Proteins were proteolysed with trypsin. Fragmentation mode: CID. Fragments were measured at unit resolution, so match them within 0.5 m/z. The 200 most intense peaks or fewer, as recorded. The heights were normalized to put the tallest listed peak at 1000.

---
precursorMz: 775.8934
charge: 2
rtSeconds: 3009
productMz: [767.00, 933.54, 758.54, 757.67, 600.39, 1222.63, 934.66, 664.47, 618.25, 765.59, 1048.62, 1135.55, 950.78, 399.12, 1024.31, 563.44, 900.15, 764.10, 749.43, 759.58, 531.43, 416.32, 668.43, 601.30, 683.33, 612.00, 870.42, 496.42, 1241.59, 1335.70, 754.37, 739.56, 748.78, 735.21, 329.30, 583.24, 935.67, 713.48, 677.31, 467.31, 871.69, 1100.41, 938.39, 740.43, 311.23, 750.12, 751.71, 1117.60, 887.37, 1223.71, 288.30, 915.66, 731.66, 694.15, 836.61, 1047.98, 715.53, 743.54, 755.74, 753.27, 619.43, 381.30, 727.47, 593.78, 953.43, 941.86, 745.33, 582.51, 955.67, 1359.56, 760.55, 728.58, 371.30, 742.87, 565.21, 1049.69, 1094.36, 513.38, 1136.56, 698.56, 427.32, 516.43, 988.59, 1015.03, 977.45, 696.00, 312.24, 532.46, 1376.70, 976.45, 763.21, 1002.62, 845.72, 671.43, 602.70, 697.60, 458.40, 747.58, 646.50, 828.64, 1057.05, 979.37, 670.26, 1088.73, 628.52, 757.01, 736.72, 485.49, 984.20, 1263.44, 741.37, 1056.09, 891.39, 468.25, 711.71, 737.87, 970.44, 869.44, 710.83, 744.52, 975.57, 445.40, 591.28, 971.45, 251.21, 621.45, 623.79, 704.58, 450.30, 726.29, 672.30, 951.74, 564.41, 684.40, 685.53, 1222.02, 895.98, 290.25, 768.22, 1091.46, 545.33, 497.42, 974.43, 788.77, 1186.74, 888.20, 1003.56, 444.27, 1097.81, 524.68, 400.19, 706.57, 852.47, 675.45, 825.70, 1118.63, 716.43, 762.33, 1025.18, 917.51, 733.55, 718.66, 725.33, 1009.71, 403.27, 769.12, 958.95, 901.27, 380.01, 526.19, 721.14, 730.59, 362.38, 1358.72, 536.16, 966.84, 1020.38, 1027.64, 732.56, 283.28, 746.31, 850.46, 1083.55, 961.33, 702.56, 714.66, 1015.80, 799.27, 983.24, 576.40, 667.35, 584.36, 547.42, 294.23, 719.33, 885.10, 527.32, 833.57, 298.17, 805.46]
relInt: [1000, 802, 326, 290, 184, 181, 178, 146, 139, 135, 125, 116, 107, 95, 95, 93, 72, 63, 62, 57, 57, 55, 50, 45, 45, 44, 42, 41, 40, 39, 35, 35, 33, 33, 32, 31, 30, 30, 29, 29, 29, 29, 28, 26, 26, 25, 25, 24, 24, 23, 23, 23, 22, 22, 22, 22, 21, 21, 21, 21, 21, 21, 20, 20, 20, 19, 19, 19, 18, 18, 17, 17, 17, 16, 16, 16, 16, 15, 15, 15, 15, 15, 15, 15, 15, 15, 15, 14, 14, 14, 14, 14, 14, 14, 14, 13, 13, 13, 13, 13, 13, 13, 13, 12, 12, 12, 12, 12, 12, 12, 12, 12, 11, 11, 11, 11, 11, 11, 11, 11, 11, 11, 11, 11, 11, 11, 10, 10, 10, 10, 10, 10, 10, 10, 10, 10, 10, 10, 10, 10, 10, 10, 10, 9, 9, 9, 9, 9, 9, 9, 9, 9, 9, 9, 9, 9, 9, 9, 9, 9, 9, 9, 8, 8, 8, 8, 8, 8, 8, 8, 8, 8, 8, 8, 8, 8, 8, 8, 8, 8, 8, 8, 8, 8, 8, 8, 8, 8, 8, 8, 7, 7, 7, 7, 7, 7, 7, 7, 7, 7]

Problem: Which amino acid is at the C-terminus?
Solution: The residue is arginine (R).

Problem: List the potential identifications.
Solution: {"QSISSDPATTFQLR": 0.99}

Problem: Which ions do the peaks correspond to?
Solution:
288.30	y2
311.23	b3-H2O
329.30	b3
399.12	b4-NH3
400.19	b4-NH3 13C
467.31	y8²⁺
563.44	y4
564.41	y4 13C
600.39	b6-H2O
612.00	y11²⁺
618.25	b6
619.43	b6 13C
664.47	y5
668.43	y12²⁺
715.53	b7
716.43	b7 13C
765.59	y6
767.00	precursor-H2O²⁺
836.61	y7
870.42	b9-NH3
887.37	b9
888.20	b9 13C
915.66	y8-H2O
933.54	y8
934.66	y8 13C
1048.62	y9
1049.69	y9 13C
1135.55	b11 or y10
1222.63	y11
1223.71	y11 13C
1335.70	y12

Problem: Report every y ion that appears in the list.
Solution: y2, y4, y5, y6, y7, y8, y9, y11 and y12.

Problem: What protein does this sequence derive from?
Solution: Protocadherin Fat 4 (CGI_10011029, K1QB61), residues 1886 to 1899; the same sequence is also encoded elsewhere (other genes: 1).